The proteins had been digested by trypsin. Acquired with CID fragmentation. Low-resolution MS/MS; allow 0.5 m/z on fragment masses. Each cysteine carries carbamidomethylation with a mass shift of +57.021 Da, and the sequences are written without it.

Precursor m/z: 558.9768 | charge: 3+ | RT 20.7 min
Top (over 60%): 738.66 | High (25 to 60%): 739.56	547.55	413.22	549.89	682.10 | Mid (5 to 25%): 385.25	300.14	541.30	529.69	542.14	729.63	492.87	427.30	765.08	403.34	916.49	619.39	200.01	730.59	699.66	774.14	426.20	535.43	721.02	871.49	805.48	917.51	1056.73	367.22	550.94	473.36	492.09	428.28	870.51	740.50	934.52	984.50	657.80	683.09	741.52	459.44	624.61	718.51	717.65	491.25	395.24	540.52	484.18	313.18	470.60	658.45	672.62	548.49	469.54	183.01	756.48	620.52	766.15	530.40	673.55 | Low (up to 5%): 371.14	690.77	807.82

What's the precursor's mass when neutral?
Taking the proton mass 1.00728 off the m/z and then multiplying by 3 gives 1673.909 Da.

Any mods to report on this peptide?
No reportable modification.

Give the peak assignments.
  491.25 y4
  619.39 y5 +K
  718.51 y6 +V
  805.48 y7 +S
  403.34 y7^2+
  934.52 y8 +E
  682.10 y12^2+
  738.66 y13^2+ +L
  492.87 y13^3+
  535.43 y14^3+ +Q
  200.01 b2 +AQ
  313.18 b3 +L
  427.30 b4 +N
  371.14 b7^2+ +KSV
  870.51 b8 +E
  1056.73 b10 +SV
  699.66 b13^2+ +KNV
  765.08 b14^2+ +M
  473.36 y4-H2O
  916.49 y8-H2O
  729.63 y13-H2O^2+
  183.01 b2-NH3
  620.52 y5 isotope
  917.51 y8-H2O isotope

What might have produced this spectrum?
AQLNKSVESVKNVMK [firm]